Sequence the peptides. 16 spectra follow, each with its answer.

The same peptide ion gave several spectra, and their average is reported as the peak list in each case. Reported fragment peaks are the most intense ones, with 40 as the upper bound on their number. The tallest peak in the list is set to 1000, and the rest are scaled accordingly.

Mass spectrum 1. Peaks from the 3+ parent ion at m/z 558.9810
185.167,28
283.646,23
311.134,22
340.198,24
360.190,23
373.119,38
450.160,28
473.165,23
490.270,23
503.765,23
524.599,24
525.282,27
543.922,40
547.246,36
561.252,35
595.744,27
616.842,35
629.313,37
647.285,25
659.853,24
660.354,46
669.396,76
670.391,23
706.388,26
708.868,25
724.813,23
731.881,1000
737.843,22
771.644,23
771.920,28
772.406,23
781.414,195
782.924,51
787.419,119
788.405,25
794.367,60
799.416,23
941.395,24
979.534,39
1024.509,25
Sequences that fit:
* LVGSSPRPPDVPLANR, 90%
Monoisotopic mass: 1673.9213 Da
Residues whose order the peaks leave open: G3-S4, S5-D10, V11-L13, A14-R16
What each peak is: y3 = 360.190; y6 = 669.396; y12²⁺ = 659.853; y14²⁺ = 731.881; y15²⁺ = 781.414; b10²⁺ = 503.765; y15-H2O²⁺ = 772.406; b7-H2O²⁺ = 340.198; a2 = 185.167; y6 iso1 = 670.391

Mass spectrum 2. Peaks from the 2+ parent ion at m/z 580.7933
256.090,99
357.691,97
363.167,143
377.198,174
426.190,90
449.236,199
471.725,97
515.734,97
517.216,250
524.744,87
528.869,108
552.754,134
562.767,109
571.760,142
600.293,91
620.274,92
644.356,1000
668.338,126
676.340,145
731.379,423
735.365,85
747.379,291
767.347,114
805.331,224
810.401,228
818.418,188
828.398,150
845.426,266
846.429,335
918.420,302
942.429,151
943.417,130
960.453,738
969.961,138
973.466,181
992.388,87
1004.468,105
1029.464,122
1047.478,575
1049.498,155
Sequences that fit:
* LSDNSPVATEK, 99%
Monoisotopic mass: 1159.5721 Da
Residues whose order the peaks leave open: P6-A8, T9-K11
What each peak is: y3 = 377.198; y6 = 644.356; y7 = 731.379; y8 = 845.426; y9 = 960.453; y10 = 1047.478; b5 = 517.216; y8-NH3 = 828.398; y9-H2O = 942.429; y9-NH3 = 943.417; y9-H2O²⁺ = 471.725; y10-H2O = 1029.464; y10-NH3²⁺ = 515.734; b8-NH3 = 767.347

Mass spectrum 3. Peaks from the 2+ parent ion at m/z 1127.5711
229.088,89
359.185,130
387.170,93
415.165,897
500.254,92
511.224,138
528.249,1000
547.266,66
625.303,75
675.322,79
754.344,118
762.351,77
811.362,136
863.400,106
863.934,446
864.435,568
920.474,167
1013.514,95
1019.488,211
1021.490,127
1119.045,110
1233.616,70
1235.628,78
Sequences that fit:
* NNWLPEGPITIGVTSGASTPDK, 99%
Monoisotopic mass: 2253.1277 Da
Residues whose order the peaks leave open: P8-I9, T10-I11, G12-V13, G16-A17, S18-T19, P20-K22
What each peak is: y3 = 359.185; y5 = 547.266; y7 = 675.322; y8 = 762.351; y9 = 863.400; y11 = 1019.488; y13 = 1233.616; y18²⁺ = 863.934; y19²⁺ = 920.474; y20²⁺ = 1013.514; b2 = 229.088; b3 = 415.165; b4 = 528.249; b5 = 625.303; b6 = 754.344; b7 = 811.362; b9 = 1021.490; b11 = 1235.628; b4-NH3 = 511.224; a3 = 387.170; a4 = 500.254; p-NH3²⁺ = 1119.045; y18²⁺ iso1 = 864.435

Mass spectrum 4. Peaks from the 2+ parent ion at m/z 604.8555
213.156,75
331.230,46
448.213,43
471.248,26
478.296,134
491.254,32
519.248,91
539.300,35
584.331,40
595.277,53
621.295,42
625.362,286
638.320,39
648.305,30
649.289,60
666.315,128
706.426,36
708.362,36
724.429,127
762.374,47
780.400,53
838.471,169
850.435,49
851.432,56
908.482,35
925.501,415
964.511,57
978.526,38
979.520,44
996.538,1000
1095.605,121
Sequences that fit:
* LVASNVFFIAK, 99%
Monoisotopic mass: 1207.6965 Da
Residues whose order the peaks leave open: I9-K11
What each peak is: y3 = 331.230; y4 = 478.296; y5 = 625.362; y6 = 724.429; y7 = 838.471; y8 = 925.501; y9 = 996.538; y10 = 1095.605; b2 = 213.156; b6 = 584.331; y8-NH3 = 908.482; y9-H2O = 978.526; y9-NH3 = 979.520; y10-H2O²⁺ = 539.300; internal SNVF = 448.213

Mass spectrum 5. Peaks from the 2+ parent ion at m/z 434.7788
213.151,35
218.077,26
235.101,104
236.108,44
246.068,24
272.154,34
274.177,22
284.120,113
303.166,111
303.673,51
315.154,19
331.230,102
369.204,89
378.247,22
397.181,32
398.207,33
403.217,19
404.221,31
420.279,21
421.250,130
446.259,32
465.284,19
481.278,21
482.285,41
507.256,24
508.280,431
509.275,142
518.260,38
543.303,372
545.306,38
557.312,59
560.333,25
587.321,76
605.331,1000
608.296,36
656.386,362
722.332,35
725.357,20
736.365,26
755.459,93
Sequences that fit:
* LVIPDALK, 99%
Monoisotopic mass: 867.5430 Da
Residues whose order the peaks leave open: A6-K8
What each peak is: y3 = 331.230; y4 = 446.259; y5 = 543.303; y5²⁺ = 272.154; y6 = 656.386; y7 = 755.459; y7²⁺ = 378.247; b2 = 213.151; internal PDA = 284.120

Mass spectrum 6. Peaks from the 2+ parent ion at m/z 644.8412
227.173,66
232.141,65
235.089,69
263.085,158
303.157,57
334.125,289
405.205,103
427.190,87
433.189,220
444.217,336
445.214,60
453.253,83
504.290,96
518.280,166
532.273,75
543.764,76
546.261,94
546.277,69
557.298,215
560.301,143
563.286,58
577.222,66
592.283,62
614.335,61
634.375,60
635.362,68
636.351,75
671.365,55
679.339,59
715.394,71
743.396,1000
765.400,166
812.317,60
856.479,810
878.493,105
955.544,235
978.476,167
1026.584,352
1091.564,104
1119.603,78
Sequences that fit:
* MMAVLVSLPDGR, 99%
Monoisotopic mass: 1287.6679 Da
Residues whose order the peaks leave open: V6-S7, P9-D10, G11-R12
What each peak is: y2 = 232.141; y4 = 444.217; y5 = 557.298; y7 = 743.396; y8 = 856.479; y9 = 955.544; y10 = 1026.584; b2 = 263.085; b3 = 334.125; b4 = 433.189; b5 = 546.277; y4-NH3 = 427.190; a2 = 235.089; a5 = 518.280; y4 iso1 = 445.214

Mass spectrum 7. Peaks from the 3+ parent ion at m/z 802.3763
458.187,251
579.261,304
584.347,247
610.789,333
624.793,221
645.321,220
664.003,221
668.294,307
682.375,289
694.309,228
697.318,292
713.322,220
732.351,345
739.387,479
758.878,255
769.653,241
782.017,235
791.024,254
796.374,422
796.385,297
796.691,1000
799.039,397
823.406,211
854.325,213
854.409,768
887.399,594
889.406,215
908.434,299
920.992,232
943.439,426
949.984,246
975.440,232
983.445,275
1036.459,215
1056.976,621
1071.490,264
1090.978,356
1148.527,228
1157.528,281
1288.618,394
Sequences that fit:
* PKPYDQVDFGTSSEDGYALTSK, 90%
Monoisotopic mass: 2404.1071 Da
Residues whose order the peaks leave open: P1-D8, F9-T11, Y17-K22
What each peak is: y6 = 682.375; y7 = 739.387; y8 = 854.409; y9 = 983.445; y11 = 1157.528; y11²⁺ = 579.261; b8 = 943.439; b11²⁺ = 624.793; b12²⁺ = 668.294; p-H2O³⁺ = 796.374; p-NH3³⁺ = 796.691; internal DQVD = 458.187

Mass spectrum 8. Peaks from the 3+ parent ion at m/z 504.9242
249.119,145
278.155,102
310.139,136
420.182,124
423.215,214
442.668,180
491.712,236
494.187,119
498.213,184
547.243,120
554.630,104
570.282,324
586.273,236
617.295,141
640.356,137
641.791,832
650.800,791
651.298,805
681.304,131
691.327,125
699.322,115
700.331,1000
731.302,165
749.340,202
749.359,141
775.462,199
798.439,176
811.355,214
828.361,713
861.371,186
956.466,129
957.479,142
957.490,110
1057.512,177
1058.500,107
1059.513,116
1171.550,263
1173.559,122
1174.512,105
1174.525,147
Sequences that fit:
* LVENTKEEFFEK, 99%
Monoisotopic mass: 1511.7508 Da
Residues whose order the peaks leave open: F10-K12
What each peak is: y3 = 423.215; y4 = 570.282; y5 = 699.322; y6 = 828.361; y7 = 956.466; y8 = 1057.512; y9 = 1171.550; y9²⁺ = 586.273; y10²⁺ = 650.800; y11²⁺ = 700.331; y5-H2O = 681.304; y6-NH3 = 811.355; y10-H2O²⁺ = 641.791; y11-H2O²⁺ = 691.327; y10²⁺ iso1 = 651.298; y7 iso1 = 957.479; y8 iso1 = 1058.500; y8 iso2 = 1059.513

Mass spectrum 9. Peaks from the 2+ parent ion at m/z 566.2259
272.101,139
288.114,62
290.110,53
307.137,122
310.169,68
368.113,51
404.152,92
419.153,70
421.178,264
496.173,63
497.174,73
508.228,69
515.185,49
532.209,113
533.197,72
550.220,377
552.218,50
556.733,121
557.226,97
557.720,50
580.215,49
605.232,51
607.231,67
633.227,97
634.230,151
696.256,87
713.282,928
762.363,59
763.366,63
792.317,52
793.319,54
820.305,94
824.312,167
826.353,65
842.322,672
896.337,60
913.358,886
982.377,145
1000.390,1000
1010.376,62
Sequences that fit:
* MSAEYENC(+57.02)K, 99%
Monoisotopic mass: 1130.4372 Da
Residues whose order the peaks leave open: C8-K9
What each peak is: y2 = 307.137; y3 = 421.178; y4 = 550.220; y5 = 713.282; y6 = 842.322; y7 = 913.358; y8 = 1000.390; b3 = 290.110; b4 = 419.153; y3-NH3 = 404.152; y4-H2O = 532.209; y4-NH3 = 533.197; y5-NH3 = 696.256; y6-H2O = 824.312; y7-NH3 = 896.337; y8-H2O = 982.377; b3-H2O = 272.101; internal SAE = 288.114

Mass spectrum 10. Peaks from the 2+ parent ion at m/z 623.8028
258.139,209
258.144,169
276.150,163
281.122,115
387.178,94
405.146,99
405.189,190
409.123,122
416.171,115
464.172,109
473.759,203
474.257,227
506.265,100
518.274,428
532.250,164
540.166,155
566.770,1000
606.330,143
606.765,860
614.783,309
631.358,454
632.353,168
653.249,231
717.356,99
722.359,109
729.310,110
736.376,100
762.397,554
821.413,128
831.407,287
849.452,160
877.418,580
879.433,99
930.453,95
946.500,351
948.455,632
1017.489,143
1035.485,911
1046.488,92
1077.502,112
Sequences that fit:
* NPSADMLLEEK, 99%
Monoisotopic mass: 1245.5911 Da
Residues whose order the peaks leave open: E10-K11
What each peak is: y2 = 276.150; y3 = 405.189; y4 = 518.274; y5 = 631.358; y6 = 762.397; y7 = 877.418; y8 = 948.455; y9 = 1035.485; y10²⁺ = 566.770; b7 = 729.310; y2-H2O = 258.144; y3-H2O = 387.178; y8-H2O = 930.453; b3-H2O = 281.122; p-H2O²⁺ = 614.783; y5 iso1 = 632.353

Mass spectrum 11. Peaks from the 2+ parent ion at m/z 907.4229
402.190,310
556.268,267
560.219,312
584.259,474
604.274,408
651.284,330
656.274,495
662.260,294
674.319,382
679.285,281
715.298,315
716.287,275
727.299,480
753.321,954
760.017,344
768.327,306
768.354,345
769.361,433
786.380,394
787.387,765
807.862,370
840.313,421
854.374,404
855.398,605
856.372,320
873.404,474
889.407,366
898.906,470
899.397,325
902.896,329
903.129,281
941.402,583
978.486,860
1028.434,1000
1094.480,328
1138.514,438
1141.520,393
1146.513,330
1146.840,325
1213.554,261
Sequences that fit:
* LSSNAEALSSTGFQDMR, 90%
Monoisotopic mass: 1812.8312 Da
Residues whose order the peaks leave open: L1-N4, A5-A7, G12-R17
What each peak is: y6 = 753.321; y7 = 854.374; y8 = 941.402; y9 = 1028.434; y10 = 1141.520; b4 = 402.190; b8 = 786.380; b9 = 873.404; y5-NH3 = 679.285; b6-H2O = 584.259; b7-NH3 = 656.274; b8-H2O = 768.354; b8-NH3 = 769.361; b9-H2O = 855.398; b9-NH3 = 856.372; p-NH3²⁺ = 898.906; p-NH3²⁺ iso1 = 899.397

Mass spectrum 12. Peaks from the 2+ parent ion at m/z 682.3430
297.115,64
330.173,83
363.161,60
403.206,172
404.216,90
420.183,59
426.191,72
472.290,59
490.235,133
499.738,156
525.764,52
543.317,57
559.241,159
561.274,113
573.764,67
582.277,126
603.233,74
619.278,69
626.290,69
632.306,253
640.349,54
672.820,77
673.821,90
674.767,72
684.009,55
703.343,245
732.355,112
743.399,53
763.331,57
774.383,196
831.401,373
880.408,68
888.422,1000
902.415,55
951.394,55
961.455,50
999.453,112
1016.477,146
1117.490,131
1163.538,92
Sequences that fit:
* LSFQGGAAAASPMR, 99%
Monoisotopic mass: 1362.6714 Da
Residues whose order the peaks leave open: L1-S2, P12-R14
What each peak is: y3 = 403.206; y4 = 490.235; y5 = 561.274; y6 = 632.306; y7 = 703.343; y8 = 774.383; y9 = 831.401; y10 = 888.422; y11 = 1016.477; y12 = 1163.538; y12²⁺ = 582.277; b8 = 732.355; b11 = 961.455; y11-NH3 = 999.453; y11-H2O²⁺ = 499.738; y12-NH3²⁺ = 573.764; b3-H2O = 330.173; p-NH3²⁺ = 673.821; internal SFQ = 363.161; internal SFQG = 420.183; y3 iso1 = 404.216

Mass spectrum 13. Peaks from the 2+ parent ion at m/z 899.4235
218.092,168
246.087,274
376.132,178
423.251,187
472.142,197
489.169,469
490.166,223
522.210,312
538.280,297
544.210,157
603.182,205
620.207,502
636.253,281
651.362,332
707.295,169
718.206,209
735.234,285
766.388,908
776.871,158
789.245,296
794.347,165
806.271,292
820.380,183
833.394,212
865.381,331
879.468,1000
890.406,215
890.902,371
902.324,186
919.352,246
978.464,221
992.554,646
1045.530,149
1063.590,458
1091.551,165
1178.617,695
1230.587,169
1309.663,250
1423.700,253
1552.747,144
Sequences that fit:
* NMENMDALLDLDYLK, 99%
Monoisotopic mass: 1796.8325 Da
Residues whose order the peaks leave open: N1-M2, Y13-K15
What each peak is: y3 = 423.251; y4 = 538.280; y5 = 651.362; y6 = 766.388; y7 = 879.468; y8 = 992.554; y9 = 1063.590; y10 = 1178.617; y11 = 1309.663; y12 = 1423.700; y13 = 1552.747; y13²⁺ = 776.871; b2 = 246.087; b4 = 489.169; b5 = 620.207; b6 = 735.234; b7 = 806.271; b8 = 919.352; y14-H2O²⁺ = 833.394; b4-NH3 = 472.142; b5-NH3 = 603.182; b6-NH3 = 718.206; b7-NH3 = 789.245; b8-NH3 = 902.324; a2 = 218.092; p-H2O²⁺ = 890.406; p-NH3²⁺ = 890.902; b4 iso1 = 490.166

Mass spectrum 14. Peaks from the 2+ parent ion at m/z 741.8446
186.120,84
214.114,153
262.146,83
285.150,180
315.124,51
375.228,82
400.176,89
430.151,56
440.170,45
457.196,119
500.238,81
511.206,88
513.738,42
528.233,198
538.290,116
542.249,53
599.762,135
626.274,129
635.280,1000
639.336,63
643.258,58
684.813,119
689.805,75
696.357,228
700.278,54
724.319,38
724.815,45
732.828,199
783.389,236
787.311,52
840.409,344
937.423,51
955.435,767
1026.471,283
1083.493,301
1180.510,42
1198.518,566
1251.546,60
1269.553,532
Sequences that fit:
* NVAN(+0.98)GAN(+0.98)GSGTYISR, 99%
Monoisotopic mass: 1481.6747 Da
Residues whose order the peaks leave open: S14-R15
What each peak is: y2 = 262.146; y3 = 375.228; y4 = 538.290; y5 = 639.336; y6 = 696.357; y7 = 783.389; y8 = 840.409; y9 = 955.435; y10 = 1026.471; y10²⁺ = 513.738; y11 = 1083.493; y11²⁺ = 542.249; y12 = 1198.518; y12²⁺ = 599.762; y13 = 1269.553; y13²⁺ = 635.280; y14²⁺ = 684.813; b2 = 214.114; b3 = 285.150; b4 = 400.176; b5 = 457.196; b6 = 528.233; b7 = 643.258; b8 = 700.278; b9 = 787.311; y9-H2O = 937.423; y12-H2O = 1180.510; y13-H2O = 1251.546; y13-H2O²⁺ = 626.274; b5-NH3 = 440.170; b6-NH3 = 511.206; a2 = 186.120; a6 = 500.238; p-H2O²⁺ = 732.828; internal AN(+0.98)GA = 315.124

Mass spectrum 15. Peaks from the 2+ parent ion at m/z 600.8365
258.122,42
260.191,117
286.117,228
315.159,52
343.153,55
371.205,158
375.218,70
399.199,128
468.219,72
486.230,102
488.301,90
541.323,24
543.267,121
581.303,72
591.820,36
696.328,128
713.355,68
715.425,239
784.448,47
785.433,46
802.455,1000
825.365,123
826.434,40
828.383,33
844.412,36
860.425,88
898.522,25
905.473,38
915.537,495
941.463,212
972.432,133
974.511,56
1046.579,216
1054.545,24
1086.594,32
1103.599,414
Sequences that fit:
* PGMISINLDLK, 99%
Monoisotopic mass: 1199.6584 Da
Residues whose order the peaks leave open: I6-N7
What each peak is: y2 = 260.191; y3 = 375.218; y4 = 488.301; y6 = 715.425; y7 = 802.455; y8 = 915.537; y9 = 1046.579; y10 = 1103.599; b3 = 286.117; b4 = 399.199; b5 = 486.230; b7 = 713.355; b8 = 826.434; b9 = 941.463; b10 = 1054.545; y7-H2O = 784.448; y7-NH3 = 785.433; b5-H2O = 468.219; b6-H2O = 581.303; b7-NH3 = 696.328; a3 = 258.122; a4 = 371.205; p-H2O²⁺ = 591.820; internal SIN = 315.159; internal NLD = 343.153

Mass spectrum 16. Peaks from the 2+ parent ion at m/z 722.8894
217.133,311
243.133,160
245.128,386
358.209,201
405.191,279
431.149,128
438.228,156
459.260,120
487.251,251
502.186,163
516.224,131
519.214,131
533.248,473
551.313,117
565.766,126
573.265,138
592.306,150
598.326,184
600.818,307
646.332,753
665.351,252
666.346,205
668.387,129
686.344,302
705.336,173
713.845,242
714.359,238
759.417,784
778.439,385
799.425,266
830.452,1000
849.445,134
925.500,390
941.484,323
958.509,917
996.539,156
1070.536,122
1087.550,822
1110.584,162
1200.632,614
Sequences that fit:
* LMLEQALLQEEK, 99%
Monoisotopic mass: 1443.7643 Da
Residues whose order the peaks leave open: E10-K12
What each peak is: y3 = 405.191; y4 = 533.248; y5 = 646.332; y6 = 759.417; y7 = 830.452; y8 = 958.509; y9 = 1087.550; y10 = 1200.632; y10²⁺ = 600.818; y11²⁺ = 666.346; b2 = 245.128; b3 = 358.209; b4 = 487.251; b6 = 686.344; b7 = 799.425; y4-NH3 = 516.224; y8-NH3 = 941.484; y9-NH3 = 1070.536; y10-NH3²⁺ = 592.306; a2 = 217.133; a4 = 459.260; p-NH3²⁺ = 714.359; internal LE = 243.133

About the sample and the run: The sample material stems from Zea mays. Fragmentation mode: CID.